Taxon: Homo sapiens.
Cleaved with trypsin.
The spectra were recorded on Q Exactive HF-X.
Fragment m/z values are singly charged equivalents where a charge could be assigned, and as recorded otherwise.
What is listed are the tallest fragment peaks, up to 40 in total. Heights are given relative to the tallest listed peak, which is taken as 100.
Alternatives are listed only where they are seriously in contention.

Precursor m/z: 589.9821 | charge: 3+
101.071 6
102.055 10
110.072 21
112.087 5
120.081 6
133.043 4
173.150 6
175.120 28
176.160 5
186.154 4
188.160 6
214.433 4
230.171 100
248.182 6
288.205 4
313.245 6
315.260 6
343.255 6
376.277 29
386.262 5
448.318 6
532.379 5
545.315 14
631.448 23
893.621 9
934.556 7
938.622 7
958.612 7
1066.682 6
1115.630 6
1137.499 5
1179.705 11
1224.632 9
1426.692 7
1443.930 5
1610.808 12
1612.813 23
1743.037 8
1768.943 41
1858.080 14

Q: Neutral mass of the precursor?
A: 1766.924 Da, which is the difference m/z − 1.00728 multiplied by 3.

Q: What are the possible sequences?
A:
  [+229.1629]-LSDC[+57.0215]ESTDVK[+229.1629]R - 0.99

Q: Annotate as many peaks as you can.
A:
immonium E: 102.06
immonium R-NH3: 112.09
immonium C(cam): 133.04
y1: 175.12
cleaved tag: 230.17
a1: 315.26
b1: 343.26
y2: 532.38
b3: 545.32
y3: 631.45
y6: 934.56
b8: 1137.50

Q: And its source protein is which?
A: Probable helicase senataxin (SETX, Q7Z333), residues 1365 to 1375.

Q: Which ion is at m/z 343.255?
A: What appears at m/z 343.255 is b1, namely the first residue (L), charge 1+.

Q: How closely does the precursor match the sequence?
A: The calculated value is m/z 589.9819, and the resulting error is +0.4 ppm.